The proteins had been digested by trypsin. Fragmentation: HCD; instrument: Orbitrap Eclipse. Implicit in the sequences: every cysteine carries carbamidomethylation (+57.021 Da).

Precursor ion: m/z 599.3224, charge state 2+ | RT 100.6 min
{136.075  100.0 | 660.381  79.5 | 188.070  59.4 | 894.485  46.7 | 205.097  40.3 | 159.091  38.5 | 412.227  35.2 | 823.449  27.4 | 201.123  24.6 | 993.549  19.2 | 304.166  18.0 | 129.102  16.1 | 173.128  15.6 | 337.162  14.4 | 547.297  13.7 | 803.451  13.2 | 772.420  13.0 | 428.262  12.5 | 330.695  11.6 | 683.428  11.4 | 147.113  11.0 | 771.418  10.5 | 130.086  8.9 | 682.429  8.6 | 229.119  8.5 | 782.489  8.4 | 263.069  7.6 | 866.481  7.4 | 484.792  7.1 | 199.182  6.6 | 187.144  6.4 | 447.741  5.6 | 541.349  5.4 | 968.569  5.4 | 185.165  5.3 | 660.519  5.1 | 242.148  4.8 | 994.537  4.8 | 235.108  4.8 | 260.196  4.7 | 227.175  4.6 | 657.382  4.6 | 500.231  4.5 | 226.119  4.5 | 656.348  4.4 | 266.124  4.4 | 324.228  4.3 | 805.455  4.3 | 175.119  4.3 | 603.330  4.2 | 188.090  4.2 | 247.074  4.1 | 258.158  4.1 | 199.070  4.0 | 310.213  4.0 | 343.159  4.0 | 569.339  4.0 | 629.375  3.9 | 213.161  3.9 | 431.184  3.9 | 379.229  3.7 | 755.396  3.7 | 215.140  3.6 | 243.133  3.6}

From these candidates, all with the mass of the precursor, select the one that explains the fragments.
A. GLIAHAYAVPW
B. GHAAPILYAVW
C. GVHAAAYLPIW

Candidate B.

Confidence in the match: 0.99
Fragment assignments:
ion	m/z
Imm-Y	136.075
Imm-W	159.091
internal IL-28	199.182
y1	205.097
internal IL	227.175
internal YA	235.108
b3	266.124
y2	304.166
internal PIL	324.228
b7^2	330.695
b4	337.162
b8^2	412.227
b9^2	447.741
b6	547.297
b7	660.381
b8	823.449
b9	894.485
b10	993.549